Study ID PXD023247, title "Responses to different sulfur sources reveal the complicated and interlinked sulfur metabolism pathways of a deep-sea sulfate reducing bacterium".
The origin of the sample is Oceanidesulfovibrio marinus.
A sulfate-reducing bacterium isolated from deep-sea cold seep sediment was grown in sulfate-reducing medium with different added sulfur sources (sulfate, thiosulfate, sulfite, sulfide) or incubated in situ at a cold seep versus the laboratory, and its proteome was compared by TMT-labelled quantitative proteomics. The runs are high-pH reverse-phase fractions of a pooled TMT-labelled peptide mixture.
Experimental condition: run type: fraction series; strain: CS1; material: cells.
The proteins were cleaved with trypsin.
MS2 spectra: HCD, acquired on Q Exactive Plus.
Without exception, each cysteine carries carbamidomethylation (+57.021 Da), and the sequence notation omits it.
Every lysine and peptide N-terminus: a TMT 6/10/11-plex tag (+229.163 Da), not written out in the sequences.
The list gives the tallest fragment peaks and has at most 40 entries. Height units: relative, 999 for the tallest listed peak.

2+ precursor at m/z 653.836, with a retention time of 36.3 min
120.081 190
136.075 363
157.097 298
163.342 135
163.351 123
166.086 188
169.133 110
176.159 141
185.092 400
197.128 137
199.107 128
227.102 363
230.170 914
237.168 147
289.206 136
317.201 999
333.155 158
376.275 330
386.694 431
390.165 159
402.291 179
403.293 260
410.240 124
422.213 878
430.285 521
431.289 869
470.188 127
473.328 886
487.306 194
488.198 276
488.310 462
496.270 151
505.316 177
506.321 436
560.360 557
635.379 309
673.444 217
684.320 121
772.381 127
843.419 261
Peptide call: EHFEAIQGF
Posterior probability: 95%
Close rivals: nothing close
Modifications: only the fixed ones
Molecular formula: C58[13C]4H88N13[15N]O17
Calculated monoisotopic mass: 1305.6556 Da
Bond coverage: 4 of 8
Order not shown by the fragments: E1-H2, F3-E4, I6-G8
Peak assignments:
120.081	Imm-F
166.086	y1
230.170	cleaved tag
333.155	y3-H2O
386.694	b4++
422.213	b5++
496.270	b2
772.381	b4
843.419	b5